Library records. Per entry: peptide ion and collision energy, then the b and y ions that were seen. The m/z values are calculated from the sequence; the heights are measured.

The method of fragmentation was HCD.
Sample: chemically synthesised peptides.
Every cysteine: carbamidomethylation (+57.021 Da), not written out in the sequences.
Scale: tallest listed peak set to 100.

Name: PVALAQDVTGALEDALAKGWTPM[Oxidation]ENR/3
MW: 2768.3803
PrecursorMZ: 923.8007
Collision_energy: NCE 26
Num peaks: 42
175.119 6 y1
197.128 57 b2
268.166 100 b3
289.162 6 y2
381.250 58 b4
418.204 1 y3
452.287 44 b5
567.772 10 y9^2+
580.345 22 b6
603.290 7 y10^2+
659.832 4 y11^2+
662.293 18 y5
695.372 26 b7
752.864 4 y13^2+
763.340 11 y6
794.441 14 b8
817.386 5 y14^2+
873.928 7 y15^2+
895.488 12 b9
909.446 10 y16^2+
910.991 4 b19^2+
937.957 30 y17^2+
949.420 7 y7
952.510 2 b10
988.481 44 y18^2+
1004.031 2 b20^2+
1006.441 33 y8
1023.547 6 b11
1038.015 23 y19^2+
1054.555 3 b21^2+
1095.528 37 y20^2+
1134.536 8 y9
1159.558 53 y21^2+
1195.076 63 y22^2+
1205.573 8 y10
1251.618 32 y23^2+
1287.137 46 y24^2+
1318.657 3 y11
1336.671 3 y25^2+
1380.701 3 b14
1389.694 3 y12
1451.738 2 b15

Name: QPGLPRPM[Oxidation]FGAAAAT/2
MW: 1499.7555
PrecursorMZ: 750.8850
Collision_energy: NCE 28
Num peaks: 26
120.066 34 y1
191.103 77 y2
226.119 12 b2
262.140 11 y3
283.140 7 b3
333.177 9 y4
396.224 22 b4
520.771 6 b9^2+
553.277 8 y11^2+
584.800 5 b11^2+
620.319 21 b12^2+
638.329 8 y13^2+
655.837 51 b13^2+
686.856 16 y14^2+
691.356 52 b14^2+
852.392 8 y9
893.466 3 b8
1008.493 3 y10
1040.535 7 b9
1097.556 6 b10
1105.546 100 y11
1168.593 11 b11
1218.630 5 y12
1239.630 16 b12
1275.651 37 y13
1310.667 13 b13

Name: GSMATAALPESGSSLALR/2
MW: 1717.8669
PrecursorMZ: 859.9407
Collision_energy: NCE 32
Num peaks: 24
145.061 1 b2
175.119 3 y1
276.101 2 b3
288.203 1 y2
347.138 3 b4
359.240 1 y3
448.186 2 b5
472.324 1 y4
508.772 2 y10^2+
519.223 2 b6
559.356 1 y5
565.314 1 y11^2+
590.260 5 b7
646.388 1 y6
703.344 2 b8
703.410 2 y7
790.442 6 y8
919.484 2 y9
1016.537 100 y10
1129.621 18 y11
1200.658 16 y12
1271.695 8 y13
1372.743 5 y14
1443.780 1 y15

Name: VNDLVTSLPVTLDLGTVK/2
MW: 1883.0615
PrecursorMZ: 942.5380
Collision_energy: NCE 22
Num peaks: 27
147.113 1 y1
214.119 1 b2
246.181 1 y2
329.146 9 b3
347.229 1 y3
404.250 2 y4
442.230 16 b4
517.334 2 y5
541.298 16 b5
632.361 4 y6
642.346 5 b6
729.378 4 b7
745.445 1 y7
835.982 2 y16^2+
842.462 18 b8
846.493 4 y8
945.562 1 y9
1038.583 1 b10
1042.614 100 y10
1139.631 1 b11
1155.698 15 y11
1242.730 17 y12
1343.778 48 y13
1442.846 13 y14
1480.826 1 b14
1555.931 1 y15
1670.958 1 y16

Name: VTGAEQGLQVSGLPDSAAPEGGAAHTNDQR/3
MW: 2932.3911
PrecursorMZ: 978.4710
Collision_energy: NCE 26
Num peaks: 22
303.178 38 y2
626.787 50 y12^2+
662.305 15 y13^2+
741.340 11 y15^2+
847.380 100 y17^2+
884.447 17 b9
903.922 15 y18^2+
932.433 38 y19^2+
969.450 14 y9
975.949 80 y20^2+
983.516 12 b10
1025.483 63 y21^2+
1026.471 12 y10
1089.512 46 y22^2+
1146.054 13 y23^2+
1174.565 57 y24^2+
1238.594 18 y25^2+
1240.653 17 b13
1252.567 71 y12
1303.115 17 y26^2+
1417.669 15 y29^2+
1693.752 17 y17

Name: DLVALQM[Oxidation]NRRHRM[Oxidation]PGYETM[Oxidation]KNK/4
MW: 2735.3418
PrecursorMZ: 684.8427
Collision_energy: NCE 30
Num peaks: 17
147.113 79 y1
229.118 89 b2
261.156 81 y2
328.187 27 b3
389.251 13 y3
399.224 8 b4
551.952 8 b13^3+
603.310 17 b15^3+
637.334 100 y5
734.362 14 b18^3+
766.376 13 y6
803.728 20 y19^3+
826.072 39 b20^3+
827.425 51 b13^2+
836.751 25 y20^3+
864.086 19 b21^3+
904.462 31 b15^2+

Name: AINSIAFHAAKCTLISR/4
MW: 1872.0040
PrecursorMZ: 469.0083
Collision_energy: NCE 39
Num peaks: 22
175.119 55 y1
185.128 45 b2
262.151 22 y2
375.235 42 y3
386.203 8 b4
386.213 8 y10^3+
439.250 9 y7^2+
488.319 35 y4
510.287 18 y9^2+
578.816 68 y10^2+
589.367 56 y5
652.351 26 y11^2+
687.869 44 y12^2+
693.353 6 b13^2+
744.411 11 y13^2+
749.397 77 y6
787.927 5 y14^2+
877.492 50 y7
948.530 97 y8
1019.567 100 y9
1156.625 18 y10
1303.694 6 y11